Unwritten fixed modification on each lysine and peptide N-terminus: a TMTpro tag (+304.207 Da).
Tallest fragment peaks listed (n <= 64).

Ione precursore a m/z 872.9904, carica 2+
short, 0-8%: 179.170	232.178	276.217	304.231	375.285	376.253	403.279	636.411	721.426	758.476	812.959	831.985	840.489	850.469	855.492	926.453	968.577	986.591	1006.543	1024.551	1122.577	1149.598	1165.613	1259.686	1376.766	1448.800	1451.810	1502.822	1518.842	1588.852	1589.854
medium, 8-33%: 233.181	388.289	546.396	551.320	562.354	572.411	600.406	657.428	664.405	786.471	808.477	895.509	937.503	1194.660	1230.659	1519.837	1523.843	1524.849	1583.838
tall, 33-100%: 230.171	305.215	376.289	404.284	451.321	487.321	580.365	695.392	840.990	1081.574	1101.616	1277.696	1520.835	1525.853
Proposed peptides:
#1 VM(ox)IGESIDEK (confidence 99%)
Chemical formula: C63[13C]14H131N13[15N]4O25S
Theoretical neutral mass: 1743.9574 Da
Precursor error: +5.1 ppm
Intensity explained: 70%
Bonds covered: 9 of 9
Order not fixed by the main ion series: none
Matched peaks:
305.215: whole tag
376.289: a1
404.284: b1
451.321: y1
487.321: b2-CH4SO
551.320: b2
562.354: y2-H2O
580.365: y2
600.406: b3-CH4SO
636.411: a3
657.428: b4-CH4SO
664.405: b3
695.392: y3
721.426: b4
786.471: b5-CH4SO
808.477: y4
840.990: precursor-CH4SO^2+
850.469: b5
895.509: y5
937.503: b6
986.591: b7-CH4SO
1006.543: y6-H2O
1024.551: y6
1081.574: y7
1101.616: b8-CH4SO
1165.613: b8
1194.660: y8
1230.659: b9-CH4SO
1277.696: y9-CH4SO

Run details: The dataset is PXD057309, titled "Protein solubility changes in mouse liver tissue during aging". The sample was prepared from Mus musculus. Sample conditions: run type: fraction series; material: liver; fraction: 31. The protease here was trypsin. Instrument = Orbitrap Exploris 480; fragmentation = HCD.